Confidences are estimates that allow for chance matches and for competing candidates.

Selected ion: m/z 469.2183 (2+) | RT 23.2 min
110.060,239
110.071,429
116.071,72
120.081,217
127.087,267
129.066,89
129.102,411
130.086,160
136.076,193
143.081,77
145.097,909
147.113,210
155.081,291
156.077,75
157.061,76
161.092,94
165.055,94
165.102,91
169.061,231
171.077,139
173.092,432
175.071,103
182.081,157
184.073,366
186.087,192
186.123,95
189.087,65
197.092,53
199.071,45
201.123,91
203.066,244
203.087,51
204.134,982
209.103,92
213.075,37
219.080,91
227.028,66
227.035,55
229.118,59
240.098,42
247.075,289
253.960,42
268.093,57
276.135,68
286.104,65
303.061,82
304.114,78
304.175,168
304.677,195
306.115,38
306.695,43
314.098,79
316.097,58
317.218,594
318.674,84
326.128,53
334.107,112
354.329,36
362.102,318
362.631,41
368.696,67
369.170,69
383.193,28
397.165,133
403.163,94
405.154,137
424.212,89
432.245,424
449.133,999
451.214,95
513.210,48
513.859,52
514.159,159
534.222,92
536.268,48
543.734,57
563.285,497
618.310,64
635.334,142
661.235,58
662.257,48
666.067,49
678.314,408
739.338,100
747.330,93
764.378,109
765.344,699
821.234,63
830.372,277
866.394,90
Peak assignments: y(1) +K = 147.113 | y(2) +G = 204.134 | y(3) +I = 317.218 | y(4) +D = 432.245 | y(5) +M = 563.285 | y(6) +D = 678.314 | y(7) +S = 765.344 | y(8) +T = 866.394 | b(2) +AT = 173.092 | y(1)-H2O = 129.102 | y(1)-NH3 = 130.086 | y(2)-H2O = 186.123 | y(7)-H2O = 747.330 | b(2)-H2O = 155.081 | a(2) = 145.097 | int. TSD-H2O = 286.104 | int. TSD = 304.114 | int. SDM-H2O = 316.097 | int. SDM = 334.107 | int. DMD = 362.102 | int. SDMD = 449.133
Best hit: ATSDMDIGK, probability 99%
Chemical formula: C37H64N10O16S; Matched intensity: 51%; Bond coverage: 8 of 8; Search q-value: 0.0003; Source protein: Dolichyl-diphosphooligosaccharide--protein glycosyltransferase subunit MAGT1 (MAGT1, Q9H0U3); Residues: 290-298; Taxon: Homo sapiens; Observed mass: 936.422 Da

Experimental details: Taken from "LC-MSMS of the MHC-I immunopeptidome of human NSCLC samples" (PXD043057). organism=Homo sapiens. Experimental condition: material: lung tumor tissue; clinical group: non-small cell lung carcinoma; extract: MHC class I immunoprecipitation (W6/32), eluted peptides. Which protease was used? None; the peptides were measured undigested. The instrument in this experiment was orbitrap.